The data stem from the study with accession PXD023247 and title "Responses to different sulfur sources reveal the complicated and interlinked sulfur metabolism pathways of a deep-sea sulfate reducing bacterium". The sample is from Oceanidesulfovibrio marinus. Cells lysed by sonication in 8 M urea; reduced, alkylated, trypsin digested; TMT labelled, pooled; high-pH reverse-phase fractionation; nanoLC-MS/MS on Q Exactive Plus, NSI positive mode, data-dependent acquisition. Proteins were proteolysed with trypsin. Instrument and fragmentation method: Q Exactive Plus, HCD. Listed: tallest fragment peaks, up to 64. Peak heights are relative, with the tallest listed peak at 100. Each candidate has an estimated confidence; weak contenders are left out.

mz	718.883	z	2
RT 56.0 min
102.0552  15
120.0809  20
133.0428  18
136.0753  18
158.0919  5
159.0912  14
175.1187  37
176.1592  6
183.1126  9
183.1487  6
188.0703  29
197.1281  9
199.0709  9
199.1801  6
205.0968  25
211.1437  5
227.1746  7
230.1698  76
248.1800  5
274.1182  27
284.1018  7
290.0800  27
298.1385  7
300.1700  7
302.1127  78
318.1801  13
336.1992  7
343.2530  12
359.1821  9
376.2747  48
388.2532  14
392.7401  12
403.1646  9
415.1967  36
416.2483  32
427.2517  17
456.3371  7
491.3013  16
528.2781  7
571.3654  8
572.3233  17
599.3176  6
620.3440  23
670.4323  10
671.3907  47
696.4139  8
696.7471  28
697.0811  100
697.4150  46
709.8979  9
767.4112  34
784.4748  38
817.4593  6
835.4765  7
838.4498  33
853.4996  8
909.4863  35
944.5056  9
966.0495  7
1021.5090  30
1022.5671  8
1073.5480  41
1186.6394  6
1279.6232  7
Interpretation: DWLLAAFEDK(+229.16)
Assignment confidence: 0.99
Alternative assignments: -
Chemical formula: C65[13C]4H102N13[15N]O19
Calculated monoisotopic mass: 1435.7550 Da
Intensity explained: 38%
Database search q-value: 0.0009
Source protein: Glucose-6-phosphate isomerase (pgi, A0ABX6NKC6)
Location: 225-234
Protein's organism: Oceanidesulfovibrio marinus
Observed mass: 1435.751 Da
Order not fixed by the main ion series: D1-W2
Assigned peaks:
ion	m/z
imm. E	102.0552
imm. F	120.0809
imm. W	159.0912
tag ion	230.1698
a2	274.1182
b2-18	284.1018
b2	302.1127
y1	376.2747
b3	415.1967
y2	491.3013
b4	528.2781
b5	599.3176
y3	620.3440
y4	767.4112
y5	838.4498
y6	909.4863
y7	1022.5671